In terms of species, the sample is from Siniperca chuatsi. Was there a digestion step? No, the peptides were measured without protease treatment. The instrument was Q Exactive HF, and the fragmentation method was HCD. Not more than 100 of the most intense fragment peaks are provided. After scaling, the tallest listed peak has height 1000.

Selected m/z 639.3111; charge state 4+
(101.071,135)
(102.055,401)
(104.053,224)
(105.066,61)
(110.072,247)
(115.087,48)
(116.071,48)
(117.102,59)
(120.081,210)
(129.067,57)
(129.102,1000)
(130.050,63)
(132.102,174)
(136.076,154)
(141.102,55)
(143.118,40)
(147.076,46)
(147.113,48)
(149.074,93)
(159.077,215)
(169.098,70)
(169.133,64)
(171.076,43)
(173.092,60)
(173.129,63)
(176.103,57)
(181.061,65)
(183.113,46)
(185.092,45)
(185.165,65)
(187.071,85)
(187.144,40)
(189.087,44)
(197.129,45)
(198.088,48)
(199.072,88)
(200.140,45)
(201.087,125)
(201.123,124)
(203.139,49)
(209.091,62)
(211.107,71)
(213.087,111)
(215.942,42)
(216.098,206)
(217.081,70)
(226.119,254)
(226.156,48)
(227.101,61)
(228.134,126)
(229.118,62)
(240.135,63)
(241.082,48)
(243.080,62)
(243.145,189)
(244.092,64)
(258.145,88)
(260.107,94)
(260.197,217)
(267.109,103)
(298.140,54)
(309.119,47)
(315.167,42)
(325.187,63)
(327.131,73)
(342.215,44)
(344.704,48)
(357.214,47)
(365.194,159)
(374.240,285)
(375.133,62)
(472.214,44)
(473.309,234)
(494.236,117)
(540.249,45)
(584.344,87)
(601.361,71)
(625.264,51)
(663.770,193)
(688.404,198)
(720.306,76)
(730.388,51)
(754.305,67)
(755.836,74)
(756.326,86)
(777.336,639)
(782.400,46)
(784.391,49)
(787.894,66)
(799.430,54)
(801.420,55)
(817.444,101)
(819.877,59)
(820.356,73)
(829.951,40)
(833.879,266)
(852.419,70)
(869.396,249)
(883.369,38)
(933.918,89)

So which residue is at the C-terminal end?
Leucine or isoleucine, L/I.

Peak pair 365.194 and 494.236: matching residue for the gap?
Taking the difference yields 129.042, in agreement with glutamate (E), residue mass 129.043.

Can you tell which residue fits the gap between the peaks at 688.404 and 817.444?
Spacing 129.040 -> glutamate (E), residue mass 129.043.

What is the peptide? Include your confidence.
VQHEMEEAQERADIAESQVNKL
Conf.: confident

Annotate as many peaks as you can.
101.071 is imm(Q); 102.055 is imm(E); 104.053 is imm(M); 110.072 is imm(H); 132.102 is y1+; 200.140 is a2+; 211.107 is b2-NH3+; 228.134 is b2+; 260.197 is y2+; 315.167 is internal SQV; 342.215 is internal VNK; 344.704 is y6++; 357.214 is y3-NH3+; 365.194 is b3+; 374.240 is y3+; 472.214 is internal ERAD; 473.309 is y4+; 494.236 is b4+; 584.344 is y5-NH3+; 601.361 is y5+; 688.404 is y6+; 777.336 is b13++; 799.430 is y7-H2O+; 817.444 is y7+; 833.879 is b14++; 869.396 is b15++; 883.369 is b7+; 933.918 is b16++